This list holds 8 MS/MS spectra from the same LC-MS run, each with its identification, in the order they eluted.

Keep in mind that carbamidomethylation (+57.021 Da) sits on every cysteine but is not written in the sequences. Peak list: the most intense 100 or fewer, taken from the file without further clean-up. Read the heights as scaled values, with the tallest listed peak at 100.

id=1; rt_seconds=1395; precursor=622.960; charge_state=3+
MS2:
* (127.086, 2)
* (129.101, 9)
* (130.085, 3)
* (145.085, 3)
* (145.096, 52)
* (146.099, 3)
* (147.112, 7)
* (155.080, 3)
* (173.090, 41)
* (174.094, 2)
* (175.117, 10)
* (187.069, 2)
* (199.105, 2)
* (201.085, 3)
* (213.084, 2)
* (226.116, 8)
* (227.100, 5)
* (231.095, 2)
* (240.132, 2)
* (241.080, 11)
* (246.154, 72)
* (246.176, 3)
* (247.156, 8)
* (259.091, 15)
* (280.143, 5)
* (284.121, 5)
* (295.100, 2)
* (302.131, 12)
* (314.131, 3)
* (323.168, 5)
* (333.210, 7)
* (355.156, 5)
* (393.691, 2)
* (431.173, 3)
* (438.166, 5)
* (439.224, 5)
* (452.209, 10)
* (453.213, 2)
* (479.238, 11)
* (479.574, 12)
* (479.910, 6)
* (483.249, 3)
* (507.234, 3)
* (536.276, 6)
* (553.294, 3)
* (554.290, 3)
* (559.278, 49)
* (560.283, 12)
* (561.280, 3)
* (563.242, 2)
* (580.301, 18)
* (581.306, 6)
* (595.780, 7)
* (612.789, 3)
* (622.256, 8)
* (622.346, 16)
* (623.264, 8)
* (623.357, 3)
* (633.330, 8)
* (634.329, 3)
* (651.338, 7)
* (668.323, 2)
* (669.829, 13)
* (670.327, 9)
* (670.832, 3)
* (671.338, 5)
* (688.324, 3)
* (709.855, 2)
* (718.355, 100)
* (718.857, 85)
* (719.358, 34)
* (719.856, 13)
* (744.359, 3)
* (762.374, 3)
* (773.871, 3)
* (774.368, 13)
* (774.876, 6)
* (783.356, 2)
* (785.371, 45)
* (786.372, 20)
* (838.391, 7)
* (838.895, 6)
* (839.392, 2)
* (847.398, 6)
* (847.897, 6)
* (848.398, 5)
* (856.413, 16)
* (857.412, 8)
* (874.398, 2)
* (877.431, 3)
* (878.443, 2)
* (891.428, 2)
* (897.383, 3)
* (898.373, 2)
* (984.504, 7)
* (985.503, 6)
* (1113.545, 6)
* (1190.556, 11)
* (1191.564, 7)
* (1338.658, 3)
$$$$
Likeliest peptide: TAEEPPQEKAPEPTDAR via the M+1 peak (prob. 0.90)
Backbone bonds with an ion: 12 of 16; Order not fixed by the main ion series: T1-A2, P6-Q7, P13-D15
Ions assigned:
y1+ 175.117
y2+ 246.154
y5+ 559.278
y5++ 280.143
y6+ 688.324
y7+ 785.371
y8+ 856.413
y9+ 984.504
y10+ 1113.545
y12+ 1338.658
y12++ 669.829
y13++ 718.355
y15++ 847.398
b2+ 173.090
b3+ 302.131
b4+ 431.173
y8-H2O+ 838.391
y11-NH3++ 612.789
y14-H2O++ 773.871
y14-NH3++ 774.368
y16-NH3++ 874.398
b2-H2O+ 155.080
b3-H2O+ 284.121
a2+ 145.096
internal DA 187.069
internal PT 199.105
internal AE 201.085
internal PQ 226.116
internal EP 227.100
internal EE-CO 231.095
internal EE-H2O 241.080
internal EE 259.091
internal PTD 314.131
internal PPQ 323.168
internal PQE 355.156
internal EPPQ 452.209
internal PQEK 483.249
internal PQEKA 554.290
internal PPQEK 580.301
internal PPQEKA 651.338
a2+ 13C 146.099
b2+ 13C 174.094
y2+ 13C 247.156
internal EPPQ 13C 453.213
y5+ 13C 560.283
internal PPQEK 13C 581.306
y12++ 13C 670.327
y12++ 13C2 670.832
y13++ 13C 718.857
y13++ 13C2 719.358
y13++ 13C3 719.856
y14-NH3++ 13C 774.876
y7+ 13C 786.372
y8-H2O+ 13C 839.392
y15++ 13C 847.897
y15++ 13C2 848.398
y8+ 13C 857.412
y9+ 13C 985.503

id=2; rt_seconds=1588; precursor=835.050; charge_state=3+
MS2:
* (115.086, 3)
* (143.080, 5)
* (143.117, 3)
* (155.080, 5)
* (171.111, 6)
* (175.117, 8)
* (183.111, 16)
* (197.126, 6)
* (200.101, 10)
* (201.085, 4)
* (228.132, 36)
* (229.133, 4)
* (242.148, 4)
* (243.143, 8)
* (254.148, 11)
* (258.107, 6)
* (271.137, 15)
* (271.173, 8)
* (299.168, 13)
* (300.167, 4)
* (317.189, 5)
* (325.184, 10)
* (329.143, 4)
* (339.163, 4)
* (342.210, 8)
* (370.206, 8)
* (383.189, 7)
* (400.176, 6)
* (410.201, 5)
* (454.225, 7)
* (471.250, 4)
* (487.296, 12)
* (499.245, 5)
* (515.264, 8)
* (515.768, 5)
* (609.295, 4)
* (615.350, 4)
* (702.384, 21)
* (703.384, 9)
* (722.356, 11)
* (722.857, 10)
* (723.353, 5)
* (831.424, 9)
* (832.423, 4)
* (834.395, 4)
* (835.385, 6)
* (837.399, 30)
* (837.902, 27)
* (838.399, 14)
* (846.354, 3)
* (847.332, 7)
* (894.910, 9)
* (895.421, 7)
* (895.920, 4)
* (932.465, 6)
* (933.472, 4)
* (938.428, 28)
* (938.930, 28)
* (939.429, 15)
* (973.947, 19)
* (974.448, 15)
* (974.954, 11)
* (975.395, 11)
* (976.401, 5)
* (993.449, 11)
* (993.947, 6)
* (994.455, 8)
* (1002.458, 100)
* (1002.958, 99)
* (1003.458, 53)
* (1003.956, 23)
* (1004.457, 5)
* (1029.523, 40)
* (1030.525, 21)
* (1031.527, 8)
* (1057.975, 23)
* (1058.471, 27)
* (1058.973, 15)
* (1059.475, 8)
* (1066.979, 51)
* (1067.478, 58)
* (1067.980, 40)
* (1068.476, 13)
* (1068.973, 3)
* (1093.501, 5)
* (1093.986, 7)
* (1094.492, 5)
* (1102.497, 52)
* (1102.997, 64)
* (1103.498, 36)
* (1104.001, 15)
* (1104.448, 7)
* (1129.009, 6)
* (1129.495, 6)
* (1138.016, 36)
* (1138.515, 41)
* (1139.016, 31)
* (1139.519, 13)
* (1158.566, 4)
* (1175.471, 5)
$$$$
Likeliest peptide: GAVAAEGASDTEREEPTESQGLAAR via the M+1 peak (prob. 0.90)
Backbone bonds with an ion: 19 of 24; Order not fixed by the main ion series: G1-V3, T11-E12, R13-E14, G21-L22
Ions assigned:
y1+ 175.117
y3+ 317.189
y5+ 487.296
y6+ 615.350
y7+ 702.384
y8+ 831.424
y9+ 932.465
y10+ 1029.523
y10++ 515.264
y11+ 1158.566
y13++ 722.356
y15++ 837.399
y16++ 894.910
y17++ 938.428
y18++ 973.947
y19++ 1002.458
y20++ 1066.979
y21++ 1102.497
y22++ 1138.016
b3+ 228.132
b4+ 299.168
b5+ 370.206
b6+ 499.245
b23++ 1129.009
y3-NH3+ 300.167
y19-H2O++ 993.449
y20-H2O++ 1057.975
y21-NH3++ 1093.986
y22-NH3++ 1129.495
b8-H2O+ 609.295
a4+ 271.173
a5+ 342.210
a6+ 471.250
internal AA-CO 115.086
internal AA 143.080
internal AV-CO 143.117
internal AV 171.111
internal AE 201.085
internal AVA 242.148
internal AEG 258.107
internal AAEG 329.143
b3+ 13C 229.133
y10++ 13C 515.768
y7+ 13C 703.384
y13++ 13C 722.857
y13++ 13C2 723.353
y8+ 13C 832.423
y15++ 13C 837.902
y15++ 13C2 838.399
y9+ 13C 933.472
y17++ 13C 938.930
y17++ 13C2 939.429
y18++ 13C 974.448
y18++ 13C2 974.954
y19-H2O++ 13C 993.947
y19-H2O++ 13C2 994.455
y19++ 13C 1002.958
y19++ 13C2 1003.458
y19++ 13C3 1003.956
y10+ 13C 1030.525
y10+ 13C2 1031.527
y20-H2O++ 13C 1058.471
y20-H2O++ 13C2 1058.973
y20-H2O++ 13C3 1059.475
y20++ 13C 1067.478
y20++ 13C2 1067.980
y20++ 13C3 1068.476
y21-NH3++ 13C 1094.492
y21++ 13C 1102.997
y21++ 13C2 1103.498
y21++ 13C3 1104.001
y22++ 13C 1138.515
y22++ 13C2 1139.016
y22++ 13C3 1139.519

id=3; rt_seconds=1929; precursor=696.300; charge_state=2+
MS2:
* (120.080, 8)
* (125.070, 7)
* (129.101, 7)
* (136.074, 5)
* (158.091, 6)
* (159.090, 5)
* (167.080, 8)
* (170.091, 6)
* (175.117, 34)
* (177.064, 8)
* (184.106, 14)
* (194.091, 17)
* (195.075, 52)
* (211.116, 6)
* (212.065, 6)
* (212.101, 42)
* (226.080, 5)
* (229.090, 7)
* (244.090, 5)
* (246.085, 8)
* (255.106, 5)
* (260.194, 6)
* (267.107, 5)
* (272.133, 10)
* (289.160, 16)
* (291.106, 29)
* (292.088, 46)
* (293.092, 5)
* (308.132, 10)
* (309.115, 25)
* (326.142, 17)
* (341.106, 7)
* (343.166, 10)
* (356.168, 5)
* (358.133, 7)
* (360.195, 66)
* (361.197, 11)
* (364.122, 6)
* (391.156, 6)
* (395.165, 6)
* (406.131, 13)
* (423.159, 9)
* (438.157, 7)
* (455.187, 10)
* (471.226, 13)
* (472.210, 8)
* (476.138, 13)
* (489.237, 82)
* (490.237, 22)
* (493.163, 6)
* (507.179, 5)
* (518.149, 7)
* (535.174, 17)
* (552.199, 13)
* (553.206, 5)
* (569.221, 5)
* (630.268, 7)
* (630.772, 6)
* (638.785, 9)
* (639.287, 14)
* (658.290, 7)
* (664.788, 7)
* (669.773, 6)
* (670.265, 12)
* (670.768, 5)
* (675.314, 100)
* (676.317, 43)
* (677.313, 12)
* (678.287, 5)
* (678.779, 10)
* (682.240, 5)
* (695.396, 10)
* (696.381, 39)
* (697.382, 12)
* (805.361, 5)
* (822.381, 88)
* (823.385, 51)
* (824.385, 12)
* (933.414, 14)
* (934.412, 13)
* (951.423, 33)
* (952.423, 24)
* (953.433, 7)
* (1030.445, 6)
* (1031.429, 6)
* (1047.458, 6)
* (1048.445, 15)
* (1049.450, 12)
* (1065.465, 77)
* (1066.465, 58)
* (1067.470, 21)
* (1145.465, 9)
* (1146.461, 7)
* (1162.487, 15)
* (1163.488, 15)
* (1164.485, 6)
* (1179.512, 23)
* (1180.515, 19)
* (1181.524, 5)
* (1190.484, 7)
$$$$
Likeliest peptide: NPNNEFWEANR via the M+1 peak (prob. 0.90)
Backbone bonds with an ion: 10 of 10; Order not fixed by the main ion series: none
Ions assigned:
y1+ 175.117
y2+ 289.160
y3+ 360.195
y4+ 489.237
y5+ 675.314
y6+ 822.381
y7+ 951.423
y8+ 1065.465
y9+ 1179.512
y10++ 638.785
b2+ 212.101
b3+ 326.142
b5+ 569.221
y1-NH3+ 158.091
y2-NH3+ 272.133
y3-NH3+ 343.166
y4-H2O+ 471.226
y4-NH3+ 472.210
y5-NH3+ 658.290
y6-NH3+ 805.361
y7-H2O+ 933.414
y8-H2O+ 1047.458
y8-NH3+ 1048.445
y9-NH3+ 1162.487
y10-NH3++ 630.268
b2-H2O+ 194.091
b2-NH3+ 195.075
b3-H2O+ 308.132
b3-NH3+ 309.115
b4-NH3+ 423.159
b5-NH3+ 552.199
a2+ 184.106
internal NE-H2O 226.080
internal NN 229.090
internal NE 244.090
internal NNE 358.133
internal NEF 391.156
internal PNNE 455.187
imm(F) 120.080
imm(W) 159.090
y3+ 13C 361.197
y4+ 13C 490.237
b5-NH3+ 13C 553.206
y10-NH3++ 13C 630.772
y10++ 13C 639.287
y5+ 13C 676.317
y6+ 13C 823.385
y6+ 13C2 824.385
y7-H2O+ 13C 934.412
y7+ 13C 952.423
y7+ 13C2 953.433
y8-NH3+ 13C 1049.450
y8+ 13C 1066.465
y8+ 13C2 1067.470
y9-NH3+ 13C 1163.488
y9-NH3+ 13C2 1164.485
y9+ 13C 1180.515
y9+ 13C2 1181.524

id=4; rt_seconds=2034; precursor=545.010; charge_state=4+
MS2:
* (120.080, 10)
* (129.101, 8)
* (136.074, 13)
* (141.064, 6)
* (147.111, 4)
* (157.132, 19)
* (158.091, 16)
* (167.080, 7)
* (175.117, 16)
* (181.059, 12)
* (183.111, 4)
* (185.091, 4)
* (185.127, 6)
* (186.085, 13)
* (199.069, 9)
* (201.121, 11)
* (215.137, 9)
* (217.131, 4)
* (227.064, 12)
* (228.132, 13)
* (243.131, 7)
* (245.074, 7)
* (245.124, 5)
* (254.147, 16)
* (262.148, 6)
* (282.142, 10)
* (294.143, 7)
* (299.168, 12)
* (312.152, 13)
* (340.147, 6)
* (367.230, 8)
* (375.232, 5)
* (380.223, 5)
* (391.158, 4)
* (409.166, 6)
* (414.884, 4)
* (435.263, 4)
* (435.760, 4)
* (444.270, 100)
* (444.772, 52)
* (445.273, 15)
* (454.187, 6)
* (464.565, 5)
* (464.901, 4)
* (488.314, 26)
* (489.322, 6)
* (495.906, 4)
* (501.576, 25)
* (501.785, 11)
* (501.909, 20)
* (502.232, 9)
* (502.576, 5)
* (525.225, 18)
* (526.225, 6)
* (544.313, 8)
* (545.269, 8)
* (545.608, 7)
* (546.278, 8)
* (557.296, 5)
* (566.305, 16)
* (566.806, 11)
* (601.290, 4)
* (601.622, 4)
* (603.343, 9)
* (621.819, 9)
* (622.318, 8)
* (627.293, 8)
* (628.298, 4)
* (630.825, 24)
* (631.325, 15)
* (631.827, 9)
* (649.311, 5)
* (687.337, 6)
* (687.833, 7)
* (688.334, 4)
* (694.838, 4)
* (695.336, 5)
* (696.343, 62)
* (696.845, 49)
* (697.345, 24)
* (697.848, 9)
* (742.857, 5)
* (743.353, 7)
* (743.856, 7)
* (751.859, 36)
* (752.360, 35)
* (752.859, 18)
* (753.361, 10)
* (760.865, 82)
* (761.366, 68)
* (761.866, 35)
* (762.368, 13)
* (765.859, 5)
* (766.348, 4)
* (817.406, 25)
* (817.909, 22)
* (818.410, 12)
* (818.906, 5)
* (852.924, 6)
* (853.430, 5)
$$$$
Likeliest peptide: EDINAIEMEEDKRDLISR via the M+1 peak (prob. 0.90)
Backbone bonds with an ion: 15 of 17; Order not fixed by the main ion series: E1-D2, I3-N4
Ions assigned:
y1+ 175.117
y2+ 262.148
y3+ 375.232
y4+ 488.314
y5+ 603.343
y6++ 380.223
y7++ 444.270
y8++ 501.785
y9++ 566.305
y10++ 630.825
y11++ 696.343
y11+++ 464.565
y12++ 760.865
y13++ 817.406
y14++ 852.924
b2+ 245.074
y1-NH3+ 158.091
y2-NH3+ 245.124
y7-H2O++ 435.263
y7-NH3++ 435.760
y9-H2O++ 557.296
y10-H2O++ 621.819
y11-H2O++ 687.337
y11-NH3++ 687.833
y12-H2O++ 751.859
b2-H2O+ 227.064
b3-H2O+ 340.147
b4-H2O+ 454.187
b5-H2O+ 525.225
internal AI-CO 157.132
internal IS-H2O 183.111
internal AI 185.127
internal NA 186.085
internal IS 201.121
internal IE-CO 215.137
internal IN 228.132
internal IE 243.131
internal INA 299.168
y7++ 13C 444.772
y7++ 13C2 445.273
y11+++ 13C 464.901
y4+ 13C 489.322
b5-H2O+ 13C 526.225
y9++ 13C 566.806
y10-H2O++ 13C 622.318
y10++ 13C 631.325
y10++ 13C2 631.827
y11-NH3++ 13C 688.334
y11++ 13C 696.845
y11++ 13C2 697.345
y11++ 13C3 697.848
y12-H2O++ 13C 752.360
y12-H2O++ 13C2 752.859
y12-H2O++ 13C3 753.361
y12++ 13C 761.366
y12++ 13C2 761.866
y12++ 13C3 762.368
y13++ 13C 817.909
y13++ 13C2 818.410
y13++ 13C3 818.906
y14++ 13C 853.430

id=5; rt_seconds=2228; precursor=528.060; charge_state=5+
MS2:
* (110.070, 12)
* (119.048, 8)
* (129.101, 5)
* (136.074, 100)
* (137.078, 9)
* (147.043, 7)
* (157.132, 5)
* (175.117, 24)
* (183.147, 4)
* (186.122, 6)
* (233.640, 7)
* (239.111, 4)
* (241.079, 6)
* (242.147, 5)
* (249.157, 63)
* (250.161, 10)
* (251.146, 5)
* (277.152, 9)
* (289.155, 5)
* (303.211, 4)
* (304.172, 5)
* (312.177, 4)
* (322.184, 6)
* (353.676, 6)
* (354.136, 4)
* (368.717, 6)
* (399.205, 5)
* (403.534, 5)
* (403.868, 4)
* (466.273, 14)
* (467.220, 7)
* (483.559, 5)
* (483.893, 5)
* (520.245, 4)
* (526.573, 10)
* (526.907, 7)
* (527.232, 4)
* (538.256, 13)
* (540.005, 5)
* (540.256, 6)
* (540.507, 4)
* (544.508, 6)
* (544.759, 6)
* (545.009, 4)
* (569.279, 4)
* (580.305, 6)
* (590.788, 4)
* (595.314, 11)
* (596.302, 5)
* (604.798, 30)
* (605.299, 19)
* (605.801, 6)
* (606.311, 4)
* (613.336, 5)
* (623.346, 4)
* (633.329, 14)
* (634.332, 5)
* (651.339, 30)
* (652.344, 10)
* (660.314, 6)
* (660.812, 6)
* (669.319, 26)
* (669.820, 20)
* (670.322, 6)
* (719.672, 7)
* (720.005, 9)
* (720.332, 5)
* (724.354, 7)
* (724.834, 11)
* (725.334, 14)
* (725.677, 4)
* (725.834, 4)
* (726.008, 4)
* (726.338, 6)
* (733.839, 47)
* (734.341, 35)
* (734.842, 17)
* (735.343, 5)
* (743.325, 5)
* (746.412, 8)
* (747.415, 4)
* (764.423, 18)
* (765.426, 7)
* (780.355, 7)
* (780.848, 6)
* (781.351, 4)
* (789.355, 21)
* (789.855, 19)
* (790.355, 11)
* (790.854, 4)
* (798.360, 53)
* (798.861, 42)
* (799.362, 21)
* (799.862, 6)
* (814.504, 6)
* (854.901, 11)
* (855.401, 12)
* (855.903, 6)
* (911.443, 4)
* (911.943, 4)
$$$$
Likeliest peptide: YLALHTDLLEEEARQEEEYKR via the M+1 peak (prob. 0.90)
Backbone bonds with an ion: 13 of 20; Order not fixed by the main ion series: Y1-L2, A3-D7, R14-E16
Ions assigned:
y1+ 175.117
y2+ 303.211
y3+ 466.273
y3++ 233.640
y4+ 595.314
y5+ 724.354
y8++ 569.279
y9++ 604.798
y9+++ 403.534
y10++ 669.319
y11++ 733.839
y12++ 798.360
y13++ 854.901
y14++ 911.443
b2+ 277.152
y4-H2O++ 289.155
y5-H2O++ 353.676
y10-H2O++ 660.314
y11-H2O++ 724.834
y12-H2O++ 789.355
a2+ 249.157
internal HT 239.111
internal LH 251.146
internal ALH 322.184
internal HTD 354.136
internal LHTD 467.220
imm(H) 110.070
imm(Y) 136.074
imm(Y) 13C 137.078
a2+ 13C 250.161
y9+++ 13C 403.868
y9++ 13C 605.299
y9++ 13C2 605.801
y10-H2O++ 13C 660.812
y10++ 13C 669.820
y10++ 13C2 670.322
y11-H2O++ 13C 725.334
y11-H2O++ 13C2 725.834
y11-H2O++ 13C3 726.338
y11++ 13C 734.341
y11++ 13C2 734.842
y11++ 13C3 735.343
y12-H2O++ 13C 789.855
y12-H2O++ 13C2 790.355
y12-H2O++ 13C3 790.854
y12++ 13C 798.861
y12++ 13C2 799.362
y12++ 13C3 799.862
y13++ 13C 855.401
y13++ 13C2 855.903
y14++ 13C 911.943

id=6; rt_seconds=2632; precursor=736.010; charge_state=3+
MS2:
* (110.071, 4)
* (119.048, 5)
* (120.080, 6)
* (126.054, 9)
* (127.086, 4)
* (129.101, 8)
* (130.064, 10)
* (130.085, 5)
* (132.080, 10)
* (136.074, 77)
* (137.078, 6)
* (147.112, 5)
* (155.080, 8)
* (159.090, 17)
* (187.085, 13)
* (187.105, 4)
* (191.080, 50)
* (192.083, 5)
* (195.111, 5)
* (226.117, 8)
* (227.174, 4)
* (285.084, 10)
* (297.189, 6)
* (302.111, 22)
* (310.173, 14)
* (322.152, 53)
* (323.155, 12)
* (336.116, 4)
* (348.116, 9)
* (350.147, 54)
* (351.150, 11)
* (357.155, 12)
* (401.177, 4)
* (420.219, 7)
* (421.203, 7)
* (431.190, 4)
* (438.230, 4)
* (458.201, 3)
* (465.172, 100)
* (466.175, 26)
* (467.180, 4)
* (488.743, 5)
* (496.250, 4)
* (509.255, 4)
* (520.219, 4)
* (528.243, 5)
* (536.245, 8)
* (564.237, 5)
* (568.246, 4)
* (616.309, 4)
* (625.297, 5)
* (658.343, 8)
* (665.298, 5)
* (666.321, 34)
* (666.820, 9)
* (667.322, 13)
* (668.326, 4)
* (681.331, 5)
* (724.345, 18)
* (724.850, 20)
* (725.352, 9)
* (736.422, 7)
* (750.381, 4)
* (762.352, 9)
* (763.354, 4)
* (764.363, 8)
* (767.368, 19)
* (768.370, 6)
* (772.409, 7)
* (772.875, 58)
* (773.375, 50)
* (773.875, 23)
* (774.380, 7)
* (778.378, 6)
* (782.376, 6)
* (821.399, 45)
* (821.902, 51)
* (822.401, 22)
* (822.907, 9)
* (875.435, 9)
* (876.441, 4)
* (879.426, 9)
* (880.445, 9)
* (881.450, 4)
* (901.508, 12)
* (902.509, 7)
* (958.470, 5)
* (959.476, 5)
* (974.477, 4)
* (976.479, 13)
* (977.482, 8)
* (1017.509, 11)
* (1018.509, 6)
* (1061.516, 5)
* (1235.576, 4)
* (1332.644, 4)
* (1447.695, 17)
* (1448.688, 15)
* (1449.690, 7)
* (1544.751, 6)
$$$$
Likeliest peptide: YWDVPPPGFEHITPMQYK via the M+1 peak (prob. 0.90)
Backbone bonds with an ion: 13 of 17; Order not fixed by the main ion series: P7-E10, P14-M15
Ions assigned:
y1+ 147.112
y2+ 310.173
y3+ 438.230
y5+ 666.321
y6+ 767.368
y7+ 880.445
y8+ 1017.509
y8++ 509.255
y12+ 1447.695
y12++ 724.345
y13+ 1544.751
y13++ 772.875
y14++ 821.399
y17+++ 681.331
b2+ 350.147
b3+ 465.172
b4+ 564.237
y1-H2O+ 129.101
y1-NH3+ 130.085
y3-H2O+ 420.219
y3-NH3+ 421.203
y13-NH3++ 764.363
a2+ 322.152
a4+ 536.245
internal PG-CO 127.086
internal PG 155.080
internal PP 195.111
internal WD 302.111
internal PMQ 357.155
internal WDV 401.177
internal PGFE 431.190
internal TPMQ 458.201
internal PPPGF 496.250
internal PMQY 520.219
internal PPGFE 528.243
internal PGFEH 568.246
internal PPGFEH 665.298
imm(H) 110.071
imm(F) 120.080
imm(Y) 136.074
imm(W) 159.090
imm(Y) 13C 137.078
a2+ 13C 323.155
b2+ 13C 351.150
b3+ 13C 466.175
b3+ 13C2 467.180
y5+ 13C 667.322
y5+ 13C2 668.326
y12++ 13C 724.850
y12++ 13C2 725.352
y6+ 13C 768.370
y13++ 13C 773.375
y13++ 13C2 773.875
y13++ 13C3 774.380
y14++ 13C 821.902
y14++ 13C2 822.401
y14++ 13C3 822.907
y7+ 13C 881.450
y8+ 13C 1018.509
y12+ 13C 1448.688
y12+ 13C2 1449.690

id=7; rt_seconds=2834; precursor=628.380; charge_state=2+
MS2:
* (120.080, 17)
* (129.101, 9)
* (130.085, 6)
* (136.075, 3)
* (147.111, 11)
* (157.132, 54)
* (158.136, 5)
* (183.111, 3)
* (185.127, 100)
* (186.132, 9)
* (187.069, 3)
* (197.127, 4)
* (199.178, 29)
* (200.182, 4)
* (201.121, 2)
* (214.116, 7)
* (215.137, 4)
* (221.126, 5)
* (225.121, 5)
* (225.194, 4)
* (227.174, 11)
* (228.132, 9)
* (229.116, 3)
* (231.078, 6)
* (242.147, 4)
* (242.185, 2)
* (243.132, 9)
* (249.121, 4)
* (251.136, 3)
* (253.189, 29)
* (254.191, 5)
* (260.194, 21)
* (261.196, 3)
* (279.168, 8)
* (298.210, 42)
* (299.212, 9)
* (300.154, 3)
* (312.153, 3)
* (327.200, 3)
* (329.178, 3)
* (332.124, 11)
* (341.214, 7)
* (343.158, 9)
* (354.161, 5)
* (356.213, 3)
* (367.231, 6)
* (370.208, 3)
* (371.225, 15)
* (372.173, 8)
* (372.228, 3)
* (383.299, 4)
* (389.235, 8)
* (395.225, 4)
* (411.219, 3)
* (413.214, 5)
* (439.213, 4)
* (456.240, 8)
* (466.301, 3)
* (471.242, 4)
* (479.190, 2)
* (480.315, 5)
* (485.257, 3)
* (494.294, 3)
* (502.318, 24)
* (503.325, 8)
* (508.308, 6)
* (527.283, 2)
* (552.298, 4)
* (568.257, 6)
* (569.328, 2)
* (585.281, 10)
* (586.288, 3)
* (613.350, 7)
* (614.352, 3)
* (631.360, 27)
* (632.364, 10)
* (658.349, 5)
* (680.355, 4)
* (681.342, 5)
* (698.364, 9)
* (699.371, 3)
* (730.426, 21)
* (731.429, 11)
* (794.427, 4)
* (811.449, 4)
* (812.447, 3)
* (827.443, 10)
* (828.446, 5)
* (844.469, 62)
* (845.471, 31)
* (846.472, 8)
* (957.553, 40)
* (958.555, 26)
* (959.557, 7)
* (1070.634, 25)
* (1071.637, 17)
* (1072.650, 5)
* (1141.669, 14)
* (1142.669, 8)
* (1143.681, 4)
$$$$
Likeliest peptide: IALLNVELELK via the M+1 peak (prob. 0.90)
Backbone bonds with an ion: 10 of 10; Order not fixed by the main ion series: none
Ions assigned:
y1+ 147.111
y2+ 260.194
y3+ 389.235
y4+ 502.318
y5+ 631.360
y6+ 730.426
y7+ 844.469
y8+ 957.553
y9+ 1070.634
y10+ 1141.669
b2+ 185.127
b3+ 298.210
y1-H2O+ 129.101
y1-NH3+ 130.085
y2-H2O+ 242.185
y3-H2O+ 371.225
y5-H2O+ 613.350
y7-NH3+ 827.443
b5-NH3+ 508.308
a2+ 157.132
internal LL-CO 199.178
internal VE-CO 201.121
internal NV 214.116
internal EL-CO 215.137
internal EL-H2O 225.121
internal LL 227.174
internal LN 228.132
internal VE 229.116
internal EL 243.132
internal LNV 327.200
internal LLN 341.214
internal NVE 343.158
internal ELE-H2O 354.161
internal LEL 356.213
internal ELE 372.173
internal LNVE 456.240
internal VELE 471.242
internal ELEL 485.257
a2+ 13C 158.136
b2+ 13C 186.132
internal LL-CO 13C 200.182
y2+ 13C 261.196
b3+ 13C 299.212
y3-H2O+ 13C 372.228
y4+ 13C 503.325
y5-H2O+ 13C 614.352
y5+ 13C 632.364
y6+ 13C 731.429
y7-NH3+ 13C 828.446
y7+ 13C 845.471
y7+ 13C2 846.472
y8+ 13C 958.555
y8+ 13C2 959.557
y9+ 13C 1071.637
y10+ 13C 1142.669
y10+ 13C2 1143.681

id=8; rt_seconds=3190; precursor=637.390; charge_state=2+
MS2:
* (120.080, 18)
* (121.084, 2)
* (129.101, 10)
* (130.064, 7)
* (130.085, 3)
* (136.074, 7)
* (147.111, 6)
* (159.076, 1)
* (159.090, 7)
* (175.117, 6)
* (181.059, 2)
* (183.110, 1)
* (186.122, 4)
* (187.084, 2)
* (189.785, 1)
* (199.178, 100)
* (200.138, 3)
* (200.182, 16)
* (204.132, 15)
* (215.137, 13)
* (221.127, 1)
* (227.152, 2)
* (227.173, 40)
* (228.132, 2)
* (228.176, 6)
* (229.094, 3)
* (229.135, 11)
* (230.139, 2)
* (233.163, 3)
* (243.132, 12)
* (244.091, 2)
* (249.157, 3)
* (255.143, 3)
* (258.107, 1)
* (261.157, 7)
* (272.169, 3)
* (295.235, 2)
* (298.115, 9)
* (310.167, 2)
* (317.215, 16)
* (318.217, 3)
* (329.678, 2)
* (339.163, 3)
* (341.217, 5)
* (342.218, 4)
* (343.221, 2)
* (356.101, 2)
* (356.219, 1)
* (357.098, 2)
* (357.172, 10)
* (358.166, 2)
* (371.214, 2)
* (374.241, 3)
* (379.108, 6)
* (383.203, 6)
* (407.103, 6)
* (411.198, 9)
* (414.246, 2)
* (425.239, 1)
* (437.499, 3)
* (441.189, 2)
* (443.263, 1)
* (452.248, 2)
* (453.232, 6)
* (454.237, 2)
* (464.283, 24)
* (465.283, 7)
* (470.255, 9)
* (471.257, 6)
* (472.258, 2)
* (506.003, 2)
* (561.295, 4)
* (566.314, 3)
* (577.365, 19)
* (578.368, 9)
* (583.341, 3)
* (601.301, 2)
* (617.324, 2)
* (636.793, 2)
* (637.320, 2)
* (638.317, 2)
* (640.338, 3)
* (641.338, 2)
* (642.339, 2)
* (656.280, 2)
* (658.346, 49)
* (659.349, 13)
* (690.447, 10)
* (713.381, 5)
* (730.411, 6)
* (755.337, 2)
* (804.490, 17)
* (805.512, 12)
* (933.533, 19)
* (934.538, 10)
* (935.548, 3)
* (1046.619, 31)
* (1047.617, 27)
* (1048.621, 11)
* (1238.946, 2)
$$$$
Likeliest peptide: LIIENILFLGK via the M+1 peak (prob. 0.90)
Backbone bonds with an ion: 9 of 10; Order not fixed by the main ion series: none
Ions assigned:
y1+ 147.111
y2+ 204.132
y3+ 317.215
y4+ 464.283
y5+ 577.365
y6+ 690.447
y7+ 804.490
y8+ 933.533
y9+ 1046.619
b2+ 227.173
b5+ 583.341
y1-H2O+ 129.101
y1-NH3+ 130.085
y2-H2O+ 186.122
b5-NH3+ 566.314
a2+ 199.178
internal NI-CO 200.138
internal IE-CO 215.137
internal NI 228.132
internal LF-CO 233.163
internal IE 243.132
internal EN 244.091
internal LF 261.157
internal IEN-H2O 339.163
internal NIL 341.217
internal IEN 357.172
internal ILF 374.241
internal IIEN 470.255
imm(F) 120.080
imm(F) 13C 121.084
a2+ 13C 200.182
b2+ 13C 228.176
y3+ 13C 318.217
y4+ 13C 465.283
y5+ 13C 578.368
y8+ 13C 934.538
y8+ 13C2 935.548
y9+ 13C 1047.617
y9+ 13C2 1048.621

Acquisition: Material from Homo sapiens was analysed. Proteolysis: trypsin. Fragmentation = HCD.